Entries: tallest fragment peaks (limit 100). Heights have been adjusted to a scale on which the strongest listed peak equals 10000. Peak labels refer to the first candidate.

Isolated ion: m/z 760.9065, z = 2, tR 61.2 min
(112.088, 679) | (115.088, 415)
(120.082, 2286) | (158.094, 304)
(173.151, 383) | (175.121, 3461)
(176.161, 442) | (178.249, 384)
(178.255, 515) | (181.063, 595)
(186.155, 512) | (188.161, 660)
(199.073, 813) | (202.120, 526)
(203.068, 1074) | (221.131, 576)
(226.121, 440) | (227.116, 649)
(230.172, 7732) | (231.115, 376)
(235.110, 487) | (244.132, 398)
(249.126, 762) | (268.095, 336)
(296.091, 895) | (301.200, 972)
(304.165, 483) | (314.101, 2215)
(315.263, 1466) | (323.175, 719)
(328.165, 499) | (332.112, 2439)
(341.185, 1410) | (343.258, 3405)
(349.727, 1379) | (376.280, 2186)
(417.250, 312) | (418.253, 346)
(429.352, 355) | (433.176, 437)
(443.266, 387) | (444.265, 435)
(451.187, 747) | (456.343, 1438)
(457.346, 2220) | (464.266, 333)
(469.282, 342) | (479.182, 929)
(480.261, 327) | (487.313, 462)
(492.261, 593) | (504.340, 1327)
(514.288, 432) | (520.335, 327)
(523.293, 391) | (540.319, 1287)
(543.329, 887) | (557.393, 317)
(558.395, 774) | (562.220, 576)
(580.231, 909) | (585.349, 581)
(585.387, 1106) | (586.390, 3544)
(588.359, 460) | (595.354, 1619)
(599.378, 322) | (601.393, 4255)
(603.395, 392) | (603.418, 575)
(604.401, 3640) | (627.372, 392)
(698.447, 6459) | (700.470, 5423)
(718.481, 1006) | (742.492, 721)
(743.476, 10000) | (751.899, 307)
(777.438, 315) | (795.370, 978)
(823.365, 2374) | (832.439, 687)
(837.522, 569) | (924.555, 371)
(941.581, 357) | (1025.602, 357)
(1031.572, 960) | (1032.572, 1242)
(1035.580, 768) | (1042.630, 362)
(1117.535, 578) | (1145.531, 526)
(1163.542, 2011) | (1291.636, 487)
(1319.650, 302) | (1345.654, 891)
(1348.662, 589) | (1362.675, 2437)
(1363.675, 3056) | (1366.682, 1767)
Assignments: y1 +K[TMT6plex] 376.28, y2 +Q 504.34, y3 +P 601.39, y4 +P 698.45, y6 +SR 941.58, y7 +T 1042.63, y8++ +F 595.35, b3 +[Acetyl]-SSD 332.11, b4 +F 479.18, b5 +T 580.23, b7 +SR 823.37, b10 +PPQ 1145.53, y2-NH3 487.31, y5-NH3 837.52, y6-NH3 924.56, y7-NH3 1025.60, b2-H2O 199.07, b3-H2O 314.10, b5-H2O 562.22, a4 451.19, a7 795.37, a10 1117.54, precursor-H2O++ 751.90, internal PPQ 323.18, internal FTSR 492.26, imm. R-NH3 112.09, imm. F 120.08, tag ion 230.17
Likeliest peptide: [Acetyl]-SSDFTSRPPQK[TMT6plex]
Chance of being right: 99%
Mass error: +9.9 ppm | Explained intensity: 36% | Bonds covered: 7 of 10 | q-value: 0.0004 | Protein match: 1,4-dihydroxy-2-naphthoate octaprenyltransferase (menA, B8FT22) | Residues: 2-12 | Organism: Desulfitobacterium hafniense | Neutral mass: 1519.798 Da | Residues the ladder does not order: S1-D3, S6-R7

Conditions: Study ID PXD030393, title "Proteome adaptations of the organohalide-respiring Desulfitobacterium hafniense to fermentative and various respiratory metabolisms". The biological source of the sample is Desulfitobacterium hafniense DCB-2. Experimental condition: strain: DCB-2; material: cells; extract: OFF-Gel peptide fraction; fraction: 07. Proteins were digested with trypsin. Peptides were fragmented with HCD and the spectra were recorded on Orbitrap Fusion Lumos.